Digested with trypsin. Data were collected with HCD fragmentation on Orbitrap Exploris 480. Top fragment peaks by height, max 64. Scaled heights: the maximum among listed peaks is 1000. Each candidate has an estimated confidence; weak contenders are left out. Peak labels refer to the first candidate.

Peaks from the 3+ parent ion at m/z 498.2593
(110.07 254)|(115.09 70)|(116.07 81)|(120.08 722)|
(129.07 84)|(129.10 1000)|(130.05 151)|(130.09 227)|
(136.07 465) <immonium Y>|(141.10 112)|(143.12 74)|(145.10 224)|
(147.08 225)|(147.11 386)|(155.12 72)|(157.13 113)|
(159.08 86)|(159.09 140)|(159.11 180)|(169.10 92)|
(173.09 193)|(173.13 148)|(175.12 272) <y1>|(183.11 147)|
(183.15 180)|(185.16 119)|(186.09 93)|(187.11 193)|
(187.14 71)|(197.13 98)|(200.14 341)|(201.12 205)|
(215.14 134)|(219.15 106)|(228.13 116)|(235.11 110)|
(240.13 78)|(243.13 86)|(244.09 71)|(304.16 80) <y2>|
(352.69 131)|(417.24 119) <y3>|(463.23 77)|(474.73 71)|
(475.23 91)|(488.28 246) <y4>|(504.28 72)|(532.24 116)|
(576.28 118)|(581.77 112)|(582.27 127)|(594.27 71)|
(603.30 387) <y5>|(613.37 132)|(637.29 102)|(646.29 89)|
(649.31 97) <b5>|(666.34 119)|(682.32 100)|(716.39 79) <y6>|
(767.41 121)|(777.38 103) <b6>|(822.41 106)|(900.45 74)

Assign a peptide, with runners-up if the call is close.
KLYEDQLDALER, probability 99%

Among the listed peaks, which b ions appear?
b5 and b6.